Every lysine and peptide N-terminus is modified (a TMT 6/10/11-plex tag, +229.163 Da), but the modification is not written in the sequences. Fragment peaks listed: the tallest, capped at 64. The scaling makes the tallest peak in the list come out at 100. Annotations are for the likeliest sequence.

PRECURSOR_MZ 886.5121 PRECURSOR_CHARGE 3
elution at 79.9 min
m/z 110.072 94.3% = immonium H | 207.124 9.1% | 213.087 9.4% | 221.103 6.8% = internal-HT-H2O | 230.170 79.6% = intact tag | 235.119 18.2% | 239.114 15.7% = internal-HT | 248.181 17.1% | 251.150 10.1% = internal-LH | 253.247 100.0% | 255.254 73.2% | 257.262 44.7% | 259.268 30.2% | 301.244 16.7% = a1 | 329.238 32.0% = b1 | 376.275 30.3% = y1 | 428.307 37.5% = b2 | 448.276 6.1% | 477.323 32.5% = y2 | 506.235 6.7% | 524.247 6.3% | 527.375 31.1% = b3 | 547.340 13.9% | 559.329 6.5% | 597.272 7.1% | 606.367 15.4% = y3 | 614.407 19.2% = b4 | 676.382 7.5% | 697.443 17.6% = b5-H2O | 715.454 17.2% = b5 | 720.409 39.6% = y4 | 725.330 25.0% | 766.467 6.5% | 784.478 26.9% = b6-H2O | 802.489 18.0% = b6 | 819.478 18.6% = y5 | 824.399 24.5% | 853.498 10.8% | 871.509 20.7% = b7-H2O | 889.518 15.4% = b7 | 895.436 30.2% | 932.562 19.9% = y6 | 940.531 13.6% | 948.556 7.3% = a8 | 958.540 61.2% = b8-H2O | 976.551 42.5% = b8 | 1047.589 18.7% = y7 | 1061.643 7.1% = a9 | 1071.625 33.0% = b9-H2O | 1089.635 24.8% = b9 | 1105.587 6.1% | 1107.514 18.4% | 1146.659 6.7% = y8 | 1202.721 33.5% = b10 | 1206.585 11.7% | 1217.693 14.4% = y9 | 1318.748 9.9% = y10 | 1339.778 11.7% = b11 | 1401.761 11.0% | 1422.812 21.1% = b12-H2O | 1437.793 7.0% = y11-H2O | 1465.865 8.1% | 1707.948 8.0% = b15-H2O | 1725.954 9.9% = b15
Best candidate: VVVSTSSSLLHTAVDLVNETK [0.99]
Elemental formula: C111[13C]8H203N27[15N]2O38
Calculated mass: 2656.5053 Da
Share of listed intensity explained: 64%
Bond coverage: 20 of 20
Stretches of unproven order: none

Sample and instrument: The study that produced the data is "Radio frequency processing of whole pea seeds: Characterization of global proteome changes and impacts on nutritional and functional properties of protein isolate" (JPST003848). Organism: Lathyrus oleraceus subsp. oleraceus. Experimental condition: material: seed protein isolate. Protease: trypsin. Which instrument? Q Exactive.